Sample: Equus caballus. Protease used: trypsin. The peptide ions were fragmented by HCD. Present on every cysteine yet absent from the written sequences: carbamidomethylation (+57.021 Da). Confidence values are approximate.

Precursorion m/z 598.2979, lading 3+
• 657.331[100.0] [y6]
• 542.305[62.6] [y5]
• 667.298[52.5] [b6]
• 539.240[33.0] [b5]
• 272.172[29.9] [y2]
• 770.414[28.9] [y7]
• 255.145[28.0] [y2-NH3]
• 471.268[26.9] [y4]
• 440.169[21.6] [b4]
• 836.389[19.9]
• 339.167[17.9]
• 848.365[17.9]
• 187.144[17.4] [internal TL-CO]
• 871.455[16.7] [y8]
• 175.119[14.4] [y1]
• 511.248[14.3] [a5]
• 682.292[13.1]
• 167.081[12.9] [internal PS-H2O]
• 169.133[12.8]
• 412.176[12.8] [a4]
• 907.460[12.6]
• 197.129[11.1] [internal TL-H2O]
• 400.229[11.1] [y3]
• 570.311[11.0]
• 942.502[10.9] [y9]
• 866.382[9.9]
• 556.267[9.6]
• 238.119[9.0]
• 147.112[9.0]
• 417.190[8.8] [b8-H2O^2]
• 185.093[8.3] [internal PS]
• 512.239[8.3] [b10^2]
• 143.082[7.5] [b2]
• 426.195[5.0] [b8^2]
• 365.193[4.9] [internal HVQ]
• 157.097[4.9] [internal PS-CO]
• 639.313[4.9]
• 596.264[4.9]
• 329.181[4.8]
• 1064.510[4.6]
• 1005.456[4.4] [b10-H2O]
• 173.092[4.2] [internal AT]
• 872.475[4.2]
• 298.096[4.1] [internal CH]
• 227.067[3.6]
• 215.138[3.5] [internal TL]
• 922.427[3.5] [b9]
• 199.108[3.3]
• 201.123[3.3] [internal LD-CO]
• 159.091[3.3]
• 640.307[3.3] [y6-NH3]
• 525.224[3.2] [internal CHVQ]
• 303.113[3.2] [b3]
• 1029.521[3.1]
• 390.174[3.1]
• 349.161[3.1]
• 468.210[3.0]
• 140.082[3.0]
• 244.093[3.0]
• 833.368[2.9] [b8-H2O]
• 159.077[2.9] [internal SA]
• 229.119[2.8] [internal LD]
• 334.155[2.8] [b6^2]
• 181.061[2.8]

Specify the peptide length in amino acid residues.
The peptide has 17 residues.

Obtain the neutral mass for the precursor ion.
1791.872 Da, which is the difference m/z − 1.00728 multiplied by 3.

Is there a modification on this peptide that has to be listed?
Nope.

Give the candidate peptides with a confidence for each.
1. AACHVQPSATLDAAQPR | 99%

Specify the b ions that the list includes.
b2, b3, b4, b5, b6, b8, b9 and b10.

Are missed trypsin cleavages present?
Count: 0.

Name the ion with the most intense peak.
The identity of the m/z 657.331 peak is y6: the last 6 residues (DAAQPR), charge 1+.